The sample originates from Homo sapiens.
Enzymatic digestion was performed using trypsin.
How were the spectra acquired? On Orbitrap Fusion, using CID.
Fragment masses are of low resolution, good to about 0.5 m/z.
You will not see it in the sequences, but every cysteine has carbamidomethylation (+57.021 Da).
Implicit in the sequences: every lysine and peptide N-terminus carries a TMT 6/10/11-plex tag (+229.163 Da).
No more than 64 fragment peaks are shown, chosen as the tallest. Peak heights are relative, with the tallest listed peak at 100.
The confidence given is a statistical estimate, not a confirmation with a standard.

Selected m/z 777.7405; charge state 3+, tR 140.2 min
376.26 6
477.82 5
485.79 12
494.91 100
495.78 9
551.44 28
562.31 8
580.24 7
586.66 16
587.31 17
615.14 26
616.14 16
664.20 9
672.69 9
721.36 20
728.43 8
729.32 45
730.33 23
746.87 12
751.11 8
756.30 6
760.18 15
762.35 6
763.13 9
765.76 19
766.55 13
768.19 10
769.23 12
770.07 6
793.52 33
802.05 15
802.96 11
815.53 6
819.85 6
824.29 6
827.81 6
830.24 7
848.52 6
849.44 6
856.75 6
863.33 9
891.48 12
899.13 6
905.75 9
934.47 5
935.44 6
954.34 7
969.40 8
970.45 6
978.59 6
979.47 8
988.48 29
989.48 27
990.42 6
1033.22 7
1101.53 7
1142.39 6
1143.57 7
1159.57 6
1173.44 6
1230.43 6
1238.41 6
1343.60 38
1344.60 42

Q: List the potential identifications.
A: ECPIPQFAGNPPMTWK
Match confidence: 99%
Next best: -

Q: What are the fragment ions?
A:
  376.26 y1+
  562.31 y2+
  891.48 y5+
  988.48 y6+
  494.91 y6++
  1159.57 y8+
  580.24 y8++
  802.05 y12++
  729.32 b4+
  954.34 b6+
  1101.53 b7+
  586.66 b8++
  615.14 b9++
  1343.60 b10+
  672.69 b10++
  721.36 b11++
  769.23 b12++
  849.44 y13-H2O++
  969.40 b15-H2O++
  730.33 b4+ isotope

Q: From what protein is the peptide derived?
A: NADPH oxidase 2 (CYBB, P04839), residues 256 to 271.

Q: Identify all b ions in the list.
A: b4, b6, b7, b8, b9, b10, b11 and b12.